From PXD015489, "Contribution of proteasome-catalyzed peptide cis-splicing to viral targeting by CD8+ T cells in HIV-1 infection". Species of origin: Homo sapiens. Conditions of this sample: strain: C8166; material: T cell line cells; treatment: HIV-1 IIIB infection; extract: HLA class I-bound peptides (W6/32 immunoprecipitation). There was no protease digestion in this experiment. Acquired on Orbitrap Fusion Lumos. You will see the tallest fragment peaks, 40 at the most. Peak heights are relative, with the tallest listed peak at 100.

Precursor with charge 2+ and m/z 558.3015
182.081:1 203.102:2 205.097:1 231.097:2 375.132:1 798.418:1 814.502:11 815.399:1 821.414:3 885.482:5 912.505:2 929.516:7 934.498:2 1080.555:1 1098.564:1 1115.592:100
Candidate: GEDARIRLW
Probability correct: 99%
Molecular formula: C49H78N16O14 | Calculated mass: 1114.5883 Da | Precursor error: +0.1 ppm | Bond coverage: 4 of 8 | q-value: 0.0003 | Organism: Homo sapiens | Measured neutral mass: 1114.588 Da
Ion assignments: 205.10 y1 | 798.42 b7 | 814.50 y6 | 912.51 y7-NH3 | 929.52 y7 | 1115.59 precursor